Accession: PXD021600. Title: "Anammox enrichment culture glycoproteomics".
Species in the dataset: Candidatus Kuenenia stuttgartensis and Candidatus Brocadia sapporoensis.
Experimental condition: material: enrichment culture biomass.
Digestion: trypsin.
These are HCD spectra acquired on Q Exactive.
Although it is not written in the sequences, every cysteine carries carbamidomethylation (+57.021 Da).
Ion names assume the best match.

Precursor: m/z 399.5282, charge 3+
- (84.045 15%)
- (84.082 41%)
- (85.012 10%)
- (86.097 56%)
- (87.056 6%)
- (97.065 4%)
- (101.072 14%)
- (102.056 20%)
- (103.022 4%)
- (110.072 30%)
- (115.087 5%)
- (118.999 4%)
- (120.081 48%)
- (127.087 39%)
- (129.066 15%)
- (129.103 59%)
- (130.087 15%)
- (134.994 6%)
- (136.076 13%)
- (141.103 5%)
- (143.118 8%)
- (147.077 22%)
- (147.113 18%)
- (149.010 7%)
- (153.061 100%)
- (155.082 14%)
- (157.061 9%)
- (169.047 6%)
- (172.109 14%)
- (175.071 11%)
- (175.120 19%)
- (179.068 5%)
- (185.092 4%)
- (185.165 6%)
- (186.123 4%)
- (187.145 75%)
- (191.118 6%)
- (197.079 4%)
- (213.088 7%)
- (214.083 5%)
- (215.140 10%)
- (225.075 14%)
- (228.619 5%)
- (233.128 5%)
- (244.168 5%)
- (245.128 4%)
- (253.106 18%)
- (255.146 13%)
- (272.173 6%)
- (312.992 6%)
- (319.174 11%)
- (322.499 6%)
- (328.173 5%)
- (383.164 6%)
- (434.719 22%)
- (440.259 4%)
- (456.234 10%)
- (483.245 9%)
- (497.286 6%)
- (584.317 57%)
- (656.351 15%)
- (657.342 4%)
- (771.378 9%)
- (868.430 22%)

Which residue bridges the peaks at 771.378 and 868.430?
Measured gap 97.052 versus residue mass 97.053: a match to proline (P).

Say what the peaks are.
175.120 is y1, 319.174 is y3, 456.234 is y4, 228.619 is y4^2+, 656.351 is y6, 771.378 is y7, 868.430 is y8, 434.719 is y8^2+, 483.245 is y9^2+, 322.499 is y9^3+, 175.071 is b2, 245.128 is y2-NH3, 157.061 is b2-H2O, 214.083 is b3-H2O, 147.077 is a2, 86.097 is imm L/I, 110.072 is imm H

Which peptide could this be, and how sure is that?
1. SSGPPDSLHGSR, 99%